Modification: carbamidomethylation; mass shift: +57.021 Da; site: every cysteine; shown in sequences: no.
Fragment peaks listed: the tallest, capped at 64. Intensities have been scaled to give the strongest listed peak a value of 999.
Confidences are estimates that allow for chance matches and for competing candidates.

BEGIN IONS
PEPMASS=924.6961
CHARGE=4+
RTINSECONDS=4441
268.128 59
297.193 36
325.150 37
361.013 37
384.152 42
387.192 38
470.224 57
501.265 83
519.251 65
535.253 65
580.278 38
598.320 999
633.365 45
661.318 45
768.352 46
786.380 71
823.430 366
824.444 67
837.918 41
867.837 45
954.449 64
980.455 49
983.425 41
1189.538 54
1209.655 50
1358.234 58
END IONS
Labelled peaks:
598.320 y5
823.430 y7
501.265 y4
519.251 internal PP[Oxidation]GPPG
535.253 internal PP[Oxidation]GPP[Oxidation]G
954.449 y17^2
268.128 internal GPP[Oxidation]
1189.538 b14
384.152 b5-18
387.192 y3-17
580.278 b7-18
325.150 internal GPP[Oxidation]G
Peptide call: TGDAGPVGPP[Oxidation]GPP[Oxidation]GPPGPPGPP[Oxidation]SAGFDFSFLPQPPQEK
Est. probability: 0.10
Other candidates: TGDAGP[Oxidation]VGPP[Oxidation]GPPGPPGPP[Oxidation]GPPSAGFDFSFLPQPPQEK [0.05]; TGDAGP[Oxidation]VGPP[Oxidation]GPPGPP[Oxidation]GPPGPPSAGFDFSFLPQPPQEK [0.05]
These differ only in where the modification sits.
Precursor neutral mass: 3694.755 Da

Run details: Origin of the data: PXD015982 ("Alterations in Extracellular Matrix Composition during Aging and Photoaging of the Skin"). In terms of species, the sample is from Homo sapiens. The sample: material: skin, inner arm (sun-protected); extract: insoluble ECM fraction (CNBr digest). Digestion enzyme: trypsin. For these measurements the instrument was LTQ Orbitrap Velos and fragmentation was done by HCD.